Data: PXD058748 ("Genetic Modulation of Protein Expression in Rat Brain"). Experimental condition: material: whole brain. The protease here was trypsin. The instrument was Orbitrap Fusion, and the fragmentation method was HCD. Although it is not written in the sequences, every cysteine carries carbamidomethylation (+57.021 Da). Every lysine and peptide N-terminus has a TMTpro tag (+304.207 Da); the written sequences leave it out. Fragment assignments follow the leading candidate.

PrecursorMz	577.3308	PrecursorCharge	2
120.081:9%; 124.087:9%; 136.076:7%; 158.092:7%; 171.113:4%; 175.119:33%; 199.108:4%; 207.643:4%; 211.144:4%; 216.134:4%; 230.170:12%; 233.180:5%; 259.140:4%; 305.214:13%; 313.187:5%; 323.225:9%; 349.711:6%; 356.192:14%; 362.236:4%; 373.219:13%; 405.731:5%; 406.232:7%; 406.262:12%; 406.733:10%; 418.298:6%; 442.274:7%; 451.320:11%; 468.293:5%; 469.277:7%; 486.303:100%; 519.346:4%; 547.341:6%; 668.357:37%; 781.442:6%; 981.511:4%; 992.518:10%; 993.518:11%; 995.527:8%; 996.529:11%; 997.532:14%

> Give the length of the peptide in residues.
Number of residues: 7.

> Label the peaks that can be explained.
- y1, 175.119
- y3, 373.219
- y4, 486.303
- b1, 406.262
- b3, 668.357
- b4, 781.442
- y1-NH3, 158.092
- y2-NH3, 259.140
- y3-NH3, 356.192
- y4-H2O, 468.293
- y4-NH3, 469.277
- internal PT-CO, 171.113
- internal PT, 199.108
- internal LP, 211.144
- Imm-F, 120.081
- cleaved tag, 305.214

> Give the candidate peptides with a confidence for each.
TFDLPTR
Assignment confidence: good, 90%

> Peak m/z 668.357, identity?
Identity of m/z 668.357: b3 - the first 3 residues (TFD), charge 1+.

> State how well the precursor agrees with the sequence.
The error is +0.6 ppm, given a calculated m/z of 577.3305.